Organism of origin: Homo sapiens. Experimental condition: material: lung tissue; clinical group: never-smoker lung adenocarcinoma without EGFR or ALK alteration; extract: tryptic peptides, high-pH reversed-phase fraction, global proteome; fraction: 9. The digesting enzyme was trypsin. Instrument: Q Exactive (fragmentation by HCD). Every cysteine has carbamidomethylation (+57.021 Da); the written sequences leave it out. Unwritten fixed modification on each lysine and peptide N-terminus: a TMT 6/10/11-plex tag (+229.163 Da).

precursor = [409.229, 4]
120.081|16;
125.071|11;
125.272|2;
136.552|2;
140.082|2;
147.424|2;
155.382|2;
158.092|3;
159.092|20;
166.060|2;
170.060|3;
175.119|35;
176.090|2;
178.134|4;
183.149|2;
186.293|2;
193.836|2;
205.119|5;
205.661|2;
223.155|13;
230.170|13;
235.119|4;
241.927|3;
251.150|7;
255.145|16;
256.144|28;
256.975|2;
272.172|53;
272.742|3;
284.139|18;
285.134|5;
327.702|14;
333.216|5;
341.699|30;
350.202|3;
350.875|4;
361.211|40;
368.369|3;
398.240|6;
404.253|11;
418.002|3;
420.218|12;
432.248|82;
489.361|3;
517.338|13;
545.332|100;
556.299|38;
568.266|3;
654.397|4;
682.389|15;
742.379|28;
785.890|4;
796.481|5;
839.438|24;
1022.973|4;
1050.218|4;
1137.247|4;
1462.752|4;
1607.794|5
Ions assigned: immonium F at 120.081, y1-NH3 at 158.092, immonium W at 159.092, y1 at 175.119, y3++ at 205.119, int LH-CO at 223.155, tag ion at 230.170, int HP at 235.119, int LH at 251.150, y2-NH3 at 255.145, int PW-CO at 256.144, y2 at 272.172, int PW at 284.139, int FH at 285.134, a1 at 333.216, b4++ at 341.699, b1 at 361.211, b5++ at 398.240, a2 at 404.253, y6++ at 420.218, b2 at 432.248, a3 at 517.338, b3 at 545.332, y4 at 556.299, int PWFH at 568.266, a4 at 654.397, b4 at 682.389, y5 at 742.379, y6 at 839.438
Possible identities:
  MALHLPWFHPR, probability 0.99
PTMs: only the fixed ones; Molecular formula: C76[13C]4H117N20[15N]O14S; Calculated monoisotopic mass: 1632.8914 Da; Intensity explained: 86%; Protein's organism: Homo sapiens; Measured neutral mass: 1632.887 Da